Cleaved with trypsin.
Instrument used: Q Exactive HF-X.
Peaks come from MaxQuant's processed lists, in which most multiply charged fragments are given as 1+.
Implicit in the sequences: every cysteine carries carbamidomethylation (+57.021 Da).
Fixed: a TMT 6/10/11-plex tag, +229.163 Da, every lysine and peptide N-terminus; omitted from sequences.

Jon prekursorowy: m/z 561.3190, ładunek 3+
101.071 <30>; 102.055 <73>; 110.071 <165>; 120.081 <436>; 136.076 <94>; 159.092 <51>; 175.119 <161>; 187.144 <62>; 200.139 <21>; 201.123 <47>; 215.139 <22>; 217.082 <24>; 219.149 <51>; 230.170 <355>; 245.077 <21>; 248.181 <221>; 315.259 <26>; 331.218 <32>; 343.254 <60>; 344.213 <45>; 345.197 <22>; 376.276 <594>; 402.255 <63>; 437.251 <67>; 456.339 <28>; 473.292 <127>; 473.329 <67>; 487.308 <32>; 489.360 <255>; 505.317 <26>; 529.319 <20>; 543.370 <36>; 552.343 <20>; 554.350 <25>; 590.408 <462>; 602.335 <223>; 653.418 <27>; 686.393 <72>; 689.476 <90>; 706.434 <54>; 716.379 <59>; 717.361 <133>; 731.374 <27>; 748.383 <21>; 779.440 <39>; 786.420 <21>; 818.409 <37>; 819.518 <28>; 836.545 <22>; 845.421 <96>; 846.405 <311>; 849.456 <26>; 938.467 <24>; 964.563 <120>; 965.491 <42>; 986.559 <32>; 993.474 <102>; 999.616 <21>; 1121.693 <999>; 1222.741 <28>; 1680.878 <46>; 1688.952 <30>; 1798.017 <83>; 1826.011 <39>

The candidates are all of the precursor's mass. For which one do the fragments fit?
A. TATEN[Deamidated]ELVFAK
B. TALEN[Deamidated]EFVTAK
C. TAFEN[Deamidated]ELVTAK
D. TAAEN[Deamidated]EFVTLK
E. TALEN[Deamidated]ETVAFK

TAAEN[Deamidated]EFVTLK, candidate D.

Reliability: 98%
Identified fragments:
102.055 imm(E)
120.081 imm(F)
187.144 int. TL-CO
201.123 int. VT
215.139 int. TL
217.082 int. EN[Deamidated]-CO
230.170 tag ion
245.077 int. EN[Deamidated]
331.218 b1
376.276 y1
402.255 b2
473.292 b3
489.360 y2
590.408 y3
602.335 b4
689.476 y4
717.361 b5
818.409 a6
819.518 y5-NH3
836.545 y5
846.405 b6
993.474 b7